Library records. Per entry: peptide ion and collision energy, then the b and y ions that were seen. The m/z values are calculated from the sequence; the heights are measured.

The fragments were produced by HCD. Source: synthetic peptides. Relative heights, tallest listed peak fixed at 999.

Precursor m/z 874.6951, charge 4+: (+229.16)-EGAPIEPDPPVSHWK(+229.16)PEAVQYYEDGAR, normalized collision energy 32
175.119 88 y1
303.178 294 y3
359.213 59 b1
416.234 59 b2
418.204 59 y4
487.271 588 b3
584.324 59 b4
693.348 29 y15+++
697.408 323 b5
710.310 29 y6
787.732 88 y18+++
820.083 999 y19+++
826.451 529 b6
873.374 59 y7
875.136 970 b20+++
877.949 118 y13++
970.989 118 y14++
971.485 206 y23+++
1001.432 29 y8
1038.531 911 b8
1039.518 617 y15++
1083.034 118 y16++
1132.568 59 y17++
1171.538 29 y10
1181.095 118 y18++
1229.621 206 y19++
1397.633 176 y12

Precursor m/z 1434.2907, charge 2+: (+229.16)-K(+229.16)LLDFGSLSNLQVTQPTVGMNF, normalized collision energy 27
567.260 60 y5
587.428 30 b1
765.360 999 y7
813.596 30 b3
823.998 40 b11++
888.027 120 b12++
893.419 90 y8
928.623 170 b4
937.561 220 b13++
988.085 100 b14++
994.466 80 y9
1052.114 440 b15++
1075.692 30 b5
1151.165 130 b17++
1200.699 210 b18++
1221.593 50 y11
1229.209 100 b19++
1294.730 100 b20++
1351.751 70 b21++
1419.861 40 b9
1533.904 30 b10
1646.988 30 b11
1775.047 40 b12
1874.115 50 b13
1975.163 30 b14

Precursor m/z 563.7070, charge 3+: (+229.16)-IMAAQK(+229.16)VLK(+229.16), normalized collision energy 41
343.254 819 b1
376.276 999 y1
473.347 70 y4++
474.295 549 b2
489.360 609 y2
545.332 819 b3
551.346 330 b6++
572.895 140 y6++
588.428 480 y3
600.881 270 b7++
608.413 350 y7++
616.369 330 b4
657.423 130 b8++
673.933 569 y8++
744.428 300 b5
1346.859 80 y8

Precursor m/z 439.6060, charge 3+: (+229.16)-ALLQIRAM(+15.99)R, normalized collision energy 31
175.119 318 y1
301.207 227 b1
393.191 91 y3
414.291 999 b2
462.813 182 b6++
498.332 91 b7++
508.805 23 y8++
527.375 636 b3
571.849 136 b8++
655.434 340 b4
768.518 68 b5

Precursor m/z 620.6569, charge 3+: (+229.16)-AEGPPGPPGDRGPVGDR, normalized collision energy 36
175.119 999 y1
301.207 130 b1
378.709 467 y7++
430.250 260 b2
487.271 571 b3
513.260 39 y10++
543.289 52 y5
561.786 65 y11++
584.324 104 b4
600.310 234 y6
630.830 130 b11++
638.823 52 y13++
659.341 52 b12++
687.350 117 y14++
715.860 363 y15++
738.398 661 b6
757.402 78 b14++
780.382 182 y16++
843.426 804 b16++
1104.552 169 b10

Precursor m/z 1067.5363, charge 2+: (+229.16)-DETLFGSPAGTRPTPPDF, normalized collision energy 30
345.197 180 b1
378.166 30 y3
474.240 150 b2
475.219 310 y4
575.287 180 b3
673.319 30 y6
688.371 240 b4
731.380 140 b12++
829.420 20 y7
830.431 120 b14++
830.920 50 y16++
835.440 170 b5
878.957 20 b15++
892.461 90 b6
927.483 30 b16++
930.468 10 y8
979.493 190 b7
984.997 999 b17++
987.489 40 y9
1058.526 320 y10
1147.583 40 b9
1155.579 160 y11
1204.605 20 b10
1242.611 50 y12
1299.633 150 y13
1305.652 20 b11
1446.701 120 y14
1461.754 20 b12
1559.785 40 y15
1659.854 20 b14
1660.833 50 y16
1789.875 40 y17

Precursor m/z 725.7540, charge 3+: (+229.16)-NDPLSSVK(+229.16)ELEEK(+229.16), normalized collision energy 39
344.213 230 b1
376.276 420 y1
459.240 999 b2
505.318 160 y2
556.293 60 b3
617.376 70 y6++
634.361 130 y3
650.387 40 b8++
666.911 30 y7++
669.377 70 b4
710.427 50 y8++
714.909 40 b9++
747.445 130 y4
753.943 40 y9++
756.409 70 b5
835.972 50 b11++
843.441 80 b6
859.011 220 y11++
876.488 140 y5
916.524 30 y12++
1233.745 40 y6
1541.894 30 b10

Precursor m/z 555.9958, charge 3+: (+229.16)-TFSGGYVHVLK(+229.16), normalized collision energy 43
331.218 110 b1
363.247 80 y4++
376.276 659 y1
478.286 80 b2
489.360 999 y2
539.780 30 b8++
565.318 70 b3
588.428 490 y3
622.340 120 b4
679.361 679 b5
725.487 110 y4
842.425 609 b6
941.493 250 b7

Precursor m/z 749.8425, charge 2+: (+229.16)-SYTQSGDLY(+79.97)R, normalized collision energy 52
175.119 999 y1
317.202 739 b1
418.149 110 y2
480.266 340 b2
531.233 280 y3
581.313 180 b3
646.260 20 y4
703.281 20 y5
709.372 60 b4
790.313 10 y6
796.404 10 b5
853.425 10 b6
968.452 40 b7

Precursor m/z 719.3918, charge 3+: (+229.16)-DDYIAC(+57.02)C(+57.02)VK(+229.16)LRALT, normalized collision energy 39
120.066 40 y1
345.197 340 b1
460.224 999 b2
460.288 70 y4
465.819 20 y6++
515.353 30 y7++
573.372 90 y5
623.287 659 b3
710.902 60 y10++
736.371 370 b4
767.444 30 y11++
792.402 110 b9++
807.409 240 b5
848.976 140 y12++
906.489 70 y13++
926.994 50 b11++
930.630 40 y6
967.439 60 b6
1127.470 30 b7
1189.729 30 y8
1226.538 30 b8
1349.760 40 y9
1420.797 50 y10

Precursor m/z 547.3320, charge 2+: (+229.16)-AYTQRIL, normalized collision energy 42
132.102 170 y1
301.207 749 b1
401.287 150 y3
425.243 869 b5++
464.271 999 b2
481.785 150 b6++
529.346 150 y4
565.318 819 b3
630.393 230 y5
693.377 539 b4
793.457 400 y6

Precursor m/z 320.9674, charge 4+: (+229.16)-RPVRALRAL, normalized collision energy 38
132.102 390 y1
193.639 659 b1++
203.139 130 y2
242.166 180 b2++
246.836 400 b4+++
270.515 160 b5+++
291.700 180 b3++
308.210 210 b6+++
350.235 120 y6++
359.240 999 y3
360.243 230 b7+++
369.750 100 b4++
383.923 50 b8+++
386.271 100 b1
399.769 330 y7++
405.269 120 b5++
448.295 789 y8++
461.811 779 b6++
472.324 370 y4
543.361 460 y5
582.393 90 b3